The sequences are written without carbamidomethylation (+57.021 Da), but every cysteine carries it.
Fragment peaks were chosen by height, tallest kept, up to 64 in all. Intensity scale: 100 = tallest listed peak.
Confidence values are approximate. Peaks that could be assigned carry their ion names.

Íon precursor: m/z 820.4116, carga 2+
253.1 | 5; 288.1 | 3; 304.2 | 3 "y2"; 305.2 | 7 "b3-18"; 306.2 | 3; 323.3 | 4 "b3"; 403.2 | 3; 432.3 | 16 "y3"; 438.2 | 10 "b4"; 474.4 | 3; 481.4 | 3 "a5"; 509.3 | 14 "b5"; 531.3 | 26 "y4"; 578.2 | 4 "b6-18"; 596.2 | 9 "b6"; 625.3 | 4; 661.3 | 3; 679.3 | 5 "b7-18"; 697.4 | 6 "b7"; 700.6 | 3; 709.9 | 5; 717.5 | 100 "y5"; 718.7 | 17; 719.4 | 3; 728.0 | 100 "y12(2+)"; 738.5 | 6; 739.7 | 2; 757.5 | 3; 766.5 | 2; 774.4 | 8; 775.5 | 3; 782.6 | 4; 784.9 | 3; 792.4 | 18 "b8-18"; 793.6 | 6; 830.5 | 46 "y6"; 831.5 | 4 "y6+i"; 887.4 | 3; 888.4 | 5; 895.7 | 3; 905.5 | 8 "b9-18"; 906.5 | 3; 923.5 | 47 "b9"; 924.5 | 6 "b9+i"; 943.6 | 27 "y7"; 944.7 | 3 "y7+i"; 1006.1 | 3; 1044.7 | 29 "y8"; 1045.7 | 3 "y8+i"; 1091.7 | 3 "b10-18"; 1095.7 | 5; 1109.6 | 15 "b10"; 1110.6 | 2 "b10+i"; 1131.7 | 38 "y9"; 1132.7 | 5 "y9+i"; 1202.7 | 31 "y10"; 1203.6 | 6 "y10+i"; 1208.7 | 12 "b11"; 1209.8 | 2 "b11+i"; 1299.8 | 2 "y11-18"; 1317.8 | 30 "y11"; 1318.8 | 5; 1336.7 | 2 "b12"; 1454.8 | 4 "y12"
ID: GQHDASTLIWVQER
Confidence: 0.99
Matched intensity: 85%
From protein: Lipoprotein (MXAN_2710, Q1D8U6)
Order taken from the database: G1-Q2, E13-R14

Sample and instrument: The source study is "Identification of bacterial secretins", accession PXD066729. Recorded for this sample: material: cell envelope. The digest was prepared with trypsin. Fragment spectra were generated by CID and measured on LTQ Orbitrap Elite. MS2 resolution: low (0.5 m/z tolerance).